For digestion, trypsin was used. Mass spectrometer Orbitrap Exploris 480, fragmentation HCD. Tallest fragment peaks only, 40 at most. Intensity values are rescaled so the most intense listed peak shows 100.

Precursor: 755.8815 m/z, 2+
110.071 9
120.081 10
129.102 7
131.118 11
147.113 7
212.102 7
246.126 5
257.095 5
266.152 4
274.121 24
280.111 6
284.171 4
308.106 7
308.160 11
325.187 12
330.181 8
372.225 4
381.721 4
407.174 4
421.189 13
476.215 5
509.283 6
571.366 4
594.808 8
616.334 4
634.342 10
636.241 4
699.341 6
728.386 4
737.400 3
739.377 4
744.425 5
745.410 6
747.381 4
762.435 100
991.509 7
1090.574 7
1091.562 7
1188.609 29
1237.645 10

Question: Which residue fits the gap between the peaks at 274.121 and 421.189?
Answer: Here the gap is 147.068, a match for phenylalanine (F) with its residue mass of 147.068.

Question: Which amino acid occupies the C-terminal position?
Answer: Lysine (K).

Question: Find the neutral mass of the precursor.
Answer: The expression (m/z − 1.00728) × 2 evaluates to 1509.748 Da.

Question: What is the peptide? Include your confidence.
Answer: IC(+57.02)FVNDPRPQHK - 99%

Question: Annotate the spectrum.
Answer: {"147.113": "y1 +K", "284.171": "y2 +H", "509.283": "y4 +PQ", "762.435": "y6 +PR", "381.721": "y6++", "991.509": "y8 +ND", "1090.574": "y9 +V", "1237.645": "y10 +F", "699.341": "y11++ +C(+57.02)", "274.121": "b2 +IC(+57.02)", "421.189": "b3 +F", "129.102": "y1-H2O", "745.410": "y6-NH3", "246.126": "a2", "280.111": "C(+57.02)F-CO internal", "308.106": "C(+57.02)F internal", "407.174": "C(+57.02)FV internal", "476.215": "FVND internal", "616.334": "PRPQH internal", "110.071": "immonium H", "120.081": "immonium F"}

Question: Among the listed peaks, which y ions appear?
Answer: y1, y2, y4, y6, y8, y9, y10 and y11.

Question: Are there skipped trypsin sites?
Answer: Missed cleavages: none.

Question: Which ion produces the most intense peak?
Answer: The peak at m/z 762.435 is the ion y6, which here means the last 6 residues (PRPQHK), charge 1+.

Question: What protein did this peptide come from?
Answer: Bleomycin hydrolase (Blmh, Q8R016), residues 268 to 279.